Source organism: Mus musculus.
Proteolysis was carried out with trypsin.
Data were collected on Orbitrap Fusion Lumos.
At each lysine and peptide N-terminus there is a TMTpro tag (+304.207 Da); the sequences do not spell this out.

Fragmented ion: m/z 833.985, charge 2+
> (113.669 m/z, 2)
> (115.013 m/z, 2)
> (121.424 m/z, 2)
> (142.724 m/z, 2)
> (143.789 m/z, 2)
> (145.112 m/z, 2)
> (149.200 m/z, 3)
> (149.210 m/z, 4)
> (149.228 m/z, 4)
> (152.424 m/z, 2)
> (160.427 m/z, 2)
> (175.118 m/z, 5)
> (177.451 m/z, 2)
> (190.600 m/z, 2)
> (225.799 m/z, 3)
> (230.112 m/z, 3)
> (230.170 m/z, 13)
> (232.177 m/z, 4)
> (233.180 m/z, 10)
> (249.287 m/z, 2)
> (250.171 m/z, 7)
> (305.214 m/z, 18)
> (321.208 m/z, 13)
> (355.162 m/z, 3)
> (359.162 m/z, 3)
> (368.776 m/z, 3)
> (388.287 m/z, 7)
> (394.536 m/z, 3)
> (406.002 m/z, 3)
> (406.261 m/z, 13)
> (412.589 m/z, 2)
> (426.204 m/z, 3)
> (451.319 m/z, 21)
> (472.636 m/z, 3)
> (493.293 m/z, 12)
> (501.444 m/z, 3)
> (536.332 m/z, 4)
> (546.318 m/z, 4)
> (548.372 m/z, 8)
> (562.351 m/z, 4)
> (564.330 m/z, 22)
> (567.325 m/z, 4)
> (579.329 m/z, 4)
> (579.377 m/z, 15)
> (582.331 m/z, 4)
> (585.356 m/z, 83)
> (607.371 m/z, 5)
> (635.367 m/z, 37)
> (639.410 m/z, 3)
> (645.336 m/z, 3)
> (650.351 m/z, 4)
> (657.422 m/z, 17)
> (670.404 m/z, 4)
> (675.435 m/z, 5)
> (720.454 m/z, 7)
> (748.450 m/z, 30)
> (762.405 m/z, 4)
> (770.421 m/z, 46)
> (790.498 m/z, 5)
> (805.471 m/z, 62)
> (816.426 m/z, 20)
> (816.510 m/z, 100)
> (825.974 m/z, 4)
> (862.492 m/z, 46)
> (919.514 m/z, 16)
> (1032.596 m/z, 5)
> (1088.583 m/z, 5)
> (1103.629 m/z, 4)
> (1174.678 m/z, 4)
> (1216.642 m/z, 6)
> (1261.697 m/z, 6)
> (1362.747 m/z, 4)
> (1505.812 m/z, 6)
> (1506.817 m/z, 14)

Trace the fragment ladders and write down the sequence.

The neutral mass calculated from the precursor m/z 833.985 and charge 2+ is 1665.955 Da.

With water plus a proton (19.018) as the starting point, the y ladder from the C-terminus reads:
y1 451.319: +432.301 = K(+304.21)
y2 579.377: +128.058 = Q
y4 805.471: +226.094 = possibly E + P (order not shown)
y5 919.514: +114.043 = N
y6 1032.596: +113.082 = L/I
y7 1103.629: +71.033 = A
y8 1174.678: +71.049 = A
y9 1261.697: +87.019 = S
Interval from the last y ion to the full peptide (MH+): 405.27 = T with the terminal +304.21

From the N-terminus, the b series, with one proton (1.007) as its origin:
b1 406.261: +405.254 = T with the terminal +304.21
b2 493.293: +87.032 = S
b3 564.330: +71.037 = A
b4 635.367: +71.037 = A
b5 748.450: +113.083 = L/I
b6 862.492: +114.042 = N
b8 1088.583: +226.091 = possibly E + P (order not shown)
b9 1216.642: +128.059 = Q
Difference between MH+ less water and the last b ion: 432.31 = K(+304.21)

Putting the steps together: TSAALN<226.091>QK. This is not a full sequence. Read L as L or I.

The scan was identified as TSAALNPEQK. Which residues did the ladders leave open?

PE weighs 226.095, for the gap of 226.091.
The whole peptide comes to 1665.955 Da, against 1665.955 measured.

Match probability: 99%
Fragment ions: y1 (451.32); y2 (579.38); y4 (805.47); y5 (919.51); y6 (1032.60); y7 (1103.63); y8 (1174.68); y9 (1261.70); b1 (406.26); b2 (493.29); b3 (564.33); b4 (635.37); b5 (748.45); b6 (862.49); b8 (1088.58); b9 (1216.64); y2-NH3 (562.35); y8-NH3²⁺ (579.33); b3-H2O (546.32); a3 (536.33); a4 (607.37); a5 (720.45); internal-SAA (230.11); internal-PEQ (355.16); cleaved tag (305.21)